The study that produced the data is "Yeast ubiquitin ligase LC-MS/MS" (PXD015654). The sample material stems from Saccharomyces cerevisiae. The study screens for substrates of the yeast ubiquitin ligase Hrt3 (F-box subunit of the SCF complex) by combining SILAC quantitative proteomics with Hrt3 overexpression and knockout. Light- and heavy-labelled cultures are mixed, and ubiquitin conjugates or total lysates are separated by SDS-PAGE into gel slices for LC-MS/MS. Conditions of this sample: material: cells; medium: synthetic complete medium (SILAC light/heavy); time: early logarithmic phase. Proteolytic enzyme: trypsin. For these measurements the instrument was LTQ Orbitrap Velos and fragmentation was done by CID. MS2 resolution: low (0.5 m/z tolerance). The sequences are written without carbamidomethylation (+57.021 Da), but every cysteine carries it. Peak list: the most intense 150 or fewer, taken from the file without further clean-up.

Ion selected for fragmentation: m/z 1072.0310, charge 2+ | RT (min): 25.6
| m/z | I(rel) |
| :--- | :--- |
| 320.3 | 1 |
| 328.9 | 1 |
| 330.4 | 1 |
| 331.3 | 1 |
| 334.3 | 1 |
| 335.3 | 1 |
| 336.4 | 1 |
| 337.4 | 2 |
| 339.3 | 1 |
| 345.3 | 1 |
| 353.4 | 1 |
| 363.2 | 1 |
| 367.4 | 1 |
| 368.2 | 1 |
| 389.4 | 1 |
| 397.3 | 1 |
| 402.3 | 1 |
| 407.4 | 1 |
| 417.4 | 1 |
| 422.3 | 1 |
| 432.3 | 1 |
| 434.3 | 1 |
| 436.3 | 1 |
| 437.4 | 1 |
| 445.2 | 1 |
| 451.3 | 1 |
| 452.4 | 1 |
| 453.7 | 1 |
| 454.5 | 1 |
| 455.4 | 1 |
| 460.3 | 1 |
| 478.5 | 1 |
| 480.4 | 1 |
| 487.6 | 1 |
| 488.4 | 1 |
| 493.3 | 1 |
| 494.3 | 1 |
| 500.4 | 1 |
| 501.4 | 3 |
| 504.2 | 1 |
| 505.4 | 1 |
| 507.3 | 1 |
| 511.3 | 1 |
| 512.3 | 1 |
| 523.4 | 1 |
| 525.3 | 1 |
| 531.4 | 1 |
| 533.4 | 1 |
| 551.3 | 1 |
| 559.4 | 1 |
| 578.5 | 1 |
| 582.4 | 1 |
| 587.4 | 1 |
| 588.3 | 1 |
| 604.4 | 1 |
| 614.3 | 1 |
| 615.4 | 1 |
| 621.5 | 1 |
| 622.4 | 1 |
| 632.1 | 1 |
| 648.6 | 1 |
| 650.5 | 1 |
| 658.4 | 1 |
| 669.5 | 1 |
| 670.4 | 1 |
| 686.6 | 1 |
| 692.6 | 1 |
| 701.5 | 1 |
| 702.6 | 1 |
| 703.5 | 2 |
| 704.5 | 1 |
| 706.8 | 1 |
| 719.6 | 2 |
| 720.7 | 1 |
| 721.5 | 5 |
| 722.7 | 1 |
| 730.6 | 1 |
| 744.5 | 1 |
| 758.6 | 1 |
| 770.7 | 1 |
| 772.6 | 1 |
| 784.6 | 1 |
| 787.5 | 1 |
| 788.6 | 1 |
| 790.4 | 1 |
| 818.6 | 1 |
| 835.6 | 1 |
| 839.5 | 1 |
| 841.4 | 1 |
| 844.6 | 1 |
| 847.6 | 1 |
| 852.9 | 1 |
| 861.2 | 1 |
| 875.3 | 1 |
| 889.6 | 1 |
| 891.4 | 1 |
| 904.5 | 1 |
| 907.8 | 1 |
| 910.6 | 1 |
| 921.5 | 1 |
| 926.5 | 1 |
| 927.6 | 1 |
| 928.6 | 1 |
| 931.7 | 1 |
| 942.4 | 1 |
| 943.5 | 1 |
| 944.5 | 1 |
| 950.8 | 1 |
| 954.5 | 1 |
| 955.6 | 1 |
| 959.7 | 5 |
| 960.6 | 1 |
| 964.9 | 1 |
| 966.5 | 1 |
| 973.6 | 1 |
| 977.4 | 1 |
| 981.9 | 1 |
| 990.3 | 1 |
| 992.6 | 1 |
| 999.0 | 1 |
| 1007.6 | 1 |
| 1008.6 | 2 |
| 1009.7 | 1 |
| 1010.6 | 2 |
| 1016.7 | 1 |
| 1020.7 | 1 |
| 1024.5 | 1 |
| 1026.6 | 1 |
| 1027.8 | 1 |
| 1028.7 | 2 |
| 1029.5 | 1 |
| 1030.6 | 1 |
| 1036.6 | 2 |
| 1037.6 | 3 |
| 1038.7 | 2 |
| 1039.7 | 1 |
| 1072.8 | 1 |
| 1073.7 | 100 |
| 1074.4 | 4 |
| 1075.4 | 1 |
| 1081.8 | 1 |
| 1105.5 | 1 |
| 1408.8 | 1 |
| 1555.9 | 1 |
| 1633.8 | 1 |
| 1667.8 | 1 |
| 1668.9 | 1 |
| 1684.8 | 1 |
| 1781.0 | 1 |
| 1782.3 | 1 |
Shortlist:
  KPHLNNEGTNQSQLANYSK, 0.98
Calculated mass: 2142.0454 Da | Precursor mass error: +1.0 ppm | Cleavages seen: 8 of 18 | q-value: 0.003 | Observed mass: 2142.047 Da | Order not fixed by the main ion series: K1-P2, N5-N10, S12-L14, Y17-K19
Ions assigned:
ion	m/z
y17^2	959.7
y4	511.3
y15	1667.8
a3	335.3
y8	910.6
y5	582.4
y15 13C	1668.9
y4-NH3	494.3
b3-H2O	345.3
b3	363.2
y3	397.3
y16	1781.0
y9-H2O	1020.7
y4-H2O	493.3
b9-H2O	973.6
b10	1105.5